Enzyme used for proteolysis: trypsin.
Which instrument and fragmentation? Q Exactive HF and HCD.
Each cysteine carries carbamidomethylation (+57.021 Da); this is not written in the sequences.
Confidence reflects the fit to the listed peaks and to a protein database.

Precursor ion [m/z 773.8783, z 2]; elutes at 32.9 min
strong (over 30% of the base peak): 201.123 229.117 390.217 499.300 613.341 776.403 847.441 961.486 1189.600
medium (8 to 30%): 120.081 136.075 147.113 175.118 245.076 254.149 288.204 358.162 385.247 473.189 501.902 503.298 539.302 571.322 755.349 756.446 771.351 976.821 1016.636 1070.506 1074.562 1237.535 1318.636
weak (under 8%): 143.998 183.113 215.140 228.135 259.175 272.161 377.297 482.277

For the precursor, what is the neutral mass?
1545.742 Da, i.e. (m/z − 1.00728) × 2.

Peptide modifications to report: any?
No, none.

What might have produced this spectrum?
1. DIEDLNAYNPNLR: 99%

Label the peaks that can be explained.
[(201.123, "a2"), (961.486, "y8"), (499.300, "y4"), (776.403, "y6"), (847.441, "y7"), (229.117, "b2"), (613.341, "y5"), (1189.600, "y10"), (473.189, "b4"), (175.118, "y1"), (1074.562, "y9"), (358.162, "b3"), (1318.636, "y11"), (771.351, "b7"), (136.075, "imm Y"), (288.204, "y2"), (245.076, "internal-ED"), (482.277, "y4-NH3"), (228.135, "internal-LN")]

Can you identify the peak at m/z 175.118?
The peak at m/z 175.118 is y1: the last residue (R), charge 1+.